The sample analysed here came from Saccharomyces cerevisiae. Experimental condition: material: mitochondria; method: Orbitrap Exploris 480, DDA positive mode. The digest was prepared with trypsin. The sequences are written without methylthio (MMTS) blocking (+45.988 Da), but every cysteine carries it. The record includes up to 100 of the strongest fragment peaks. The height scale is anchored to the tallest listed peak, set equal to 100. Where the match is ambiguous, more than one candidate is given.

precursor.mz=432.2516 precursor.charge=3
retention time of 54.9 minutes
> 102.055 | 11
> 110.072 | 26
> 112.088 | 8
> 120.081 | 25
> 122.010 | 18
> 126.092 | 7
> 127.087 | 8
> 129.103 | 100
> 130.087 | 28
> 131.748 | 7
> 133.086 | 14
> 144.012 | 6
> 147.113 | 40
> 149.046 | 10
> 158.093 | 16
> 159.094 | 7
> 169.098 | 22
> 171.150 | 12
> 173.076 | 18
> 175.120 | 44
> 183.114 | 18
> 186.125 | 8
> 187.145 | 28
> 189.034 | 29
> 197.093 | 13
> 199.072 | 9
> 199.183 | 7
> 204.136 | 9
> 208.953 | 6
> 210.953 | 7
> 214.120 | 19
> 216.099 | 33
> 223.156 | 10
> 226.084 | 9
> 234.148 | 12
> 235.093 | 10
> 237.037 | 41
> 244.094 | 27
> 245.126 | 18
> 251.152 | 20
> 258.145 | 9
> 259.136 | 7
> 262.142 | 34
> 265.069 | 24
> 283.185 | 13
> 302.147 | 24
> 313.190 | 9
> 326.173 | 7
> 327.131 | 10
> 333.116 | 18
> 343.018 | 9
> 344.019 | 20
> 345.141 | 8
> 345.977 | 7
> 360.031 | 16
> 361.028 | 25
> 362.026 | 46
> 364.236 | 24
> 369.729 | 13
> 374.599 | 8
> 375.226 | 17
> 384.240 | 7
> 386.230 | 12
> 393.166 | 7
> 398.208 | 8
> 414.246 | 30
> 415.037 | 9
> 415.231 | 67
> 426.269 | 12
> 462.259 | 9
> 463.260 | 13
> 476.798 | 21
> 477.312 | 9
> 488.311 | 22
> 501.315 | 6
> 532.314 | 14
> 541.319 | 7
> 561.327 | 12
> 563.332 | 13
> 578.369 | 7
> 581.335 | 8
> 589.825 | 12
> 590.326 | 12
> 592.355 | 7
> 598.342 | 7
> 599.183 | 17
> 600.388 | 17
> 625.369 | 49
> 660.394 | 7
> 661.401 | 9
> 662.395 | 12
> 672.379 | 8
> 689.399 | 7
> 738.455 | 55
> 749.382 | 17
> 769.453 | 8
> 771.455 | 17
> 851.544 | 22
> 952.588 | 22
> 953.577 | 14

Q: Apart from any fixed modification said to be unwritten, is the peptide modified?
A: Modifications to report: none.

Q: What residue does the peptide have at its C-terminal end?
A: That is lysine (K).

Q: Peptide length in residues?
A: Length: 11 residues.

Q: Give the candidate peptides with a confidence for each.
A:
* VNETILHLLDK 0.99

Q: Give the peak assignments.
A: y1-18 at 129.103; y6 at 738.455; y5 at 625.369; y1 at 147.113; y2 at 262.142; y1-17 at 130.087; H immonium at 110.072; int(ILH) at 364.236; y8 at 952.588; y4 at 488.311; y7 at 851.544; y8(2+) at 476.798; b2 at 214.120; y3 at 375.226; y9-18(2+) at 532.314; b2-17 at 197.093; y6(2+) at 369.729; y10-17(2+) iso1 at 590.326; y10-17(2+) at 589.825; y7(2+) at 426.269; E immonium at 102.055; int(NET-18) at 327.131; y5(2+) at 313.190; a2 at 186.125; int(NET) at 345.141; y10(2+) at 598.342; y9(2+) at 541.319

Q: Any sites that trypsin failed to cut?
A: Missed cleavages: none.

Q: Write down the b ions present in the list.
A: b2.